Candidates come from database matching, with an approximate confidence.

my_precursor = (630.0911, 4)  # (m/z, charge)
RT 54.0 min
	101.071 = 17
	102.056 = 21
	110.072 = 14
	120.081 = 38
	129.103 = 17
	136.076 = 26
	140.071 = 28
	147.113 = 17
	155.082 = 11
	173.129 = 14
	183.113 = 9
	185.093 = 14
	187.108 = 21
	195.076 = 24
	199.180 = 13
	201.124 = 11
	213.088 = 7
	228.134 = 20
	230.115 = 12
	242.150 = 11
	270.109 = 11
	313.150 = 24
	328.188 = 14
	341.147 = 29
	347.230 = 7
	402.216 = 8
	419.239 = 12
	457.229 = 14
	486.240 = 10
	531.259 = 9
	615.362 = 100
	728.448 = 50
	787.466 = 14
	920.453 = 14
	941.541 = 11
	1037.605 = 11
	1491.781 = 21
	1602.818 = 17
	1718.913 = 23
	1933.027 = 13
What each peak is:
341.15,b4-H2O
1718.91,y15
102.06,a1
1491.78,y13
1602.82,y14-NH3
129.10,y1-H2O
147.11,y1
101.07,Imm-Q
787.47,y7
328.19,internal LDV
110.07,Imm-H
1933.03,y17
230.12,internal TGA
242.15,internal GAI
270.11,b3-H2O
1037.61,y9
213.09,b2-H2O
Likeliest peptide: ETGAILDVVQTSHEHLGTLLQQK (0.90)
Modified residues: none
Precursor error: +4.7 ppm
Intensity explained: 36%
Backbone bonds with an ion: 6 of 22
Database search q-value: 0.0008
From protein: Methyl-accepting chemotaxis protein (TPE_2659, S6A577)
Precursor neutral mass: 2516.335 Da
Further peaks fit a co-eluting peptide: LGM(ox)NVIPVPFR (2+), giving y3 419.24, b5 531.26, y5 615.36, y6 728.45

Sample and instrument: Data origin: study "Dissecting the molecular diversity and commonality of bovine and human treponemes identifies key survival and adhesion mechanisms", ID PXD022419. Sample details: organism: Treponema pedis; material: cell pellet. The digestion used trypsin. Instrument used: Q Exactive.